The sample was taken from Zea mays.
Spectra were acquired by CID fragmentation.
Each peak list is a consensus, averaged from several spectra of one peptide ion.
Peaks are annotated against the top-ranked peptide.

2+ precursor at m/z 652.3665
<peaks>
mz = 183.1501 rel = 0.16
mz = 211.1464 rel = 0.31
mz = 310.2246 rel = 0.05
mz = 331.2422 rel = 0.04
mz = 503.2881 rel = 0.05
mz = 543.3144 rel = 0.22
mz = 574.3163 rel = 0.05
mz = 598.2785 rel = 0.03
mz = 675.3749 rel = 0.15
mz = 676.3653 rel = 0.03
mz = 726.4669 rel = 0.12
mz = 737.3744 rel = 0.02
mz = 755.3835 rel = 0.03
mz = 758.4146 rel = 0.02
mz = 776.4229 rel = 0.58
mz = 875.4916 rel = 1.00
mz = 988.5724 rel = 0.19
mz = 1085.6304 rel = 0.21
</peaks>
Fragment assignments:
- int PI-CO, 183.1501
- int PI, 211.1464
- y_3, 331.2422
- y_5, 503.2881
- y_11++, 543.3144
- y_7, 675.3749
- y_8-H2O, 758.4146
- y_8, 776.4229
- y_9, 875.4916
- y_10, 988.5724
- y_11, 1085.6304
Proposed peptide: FAPIVTTAGDAIK
Estimated probability: 99%
Molecular formula: C60H98N14O18
Share of listed intensity explained: 90%
Bond coverage: 7 of 12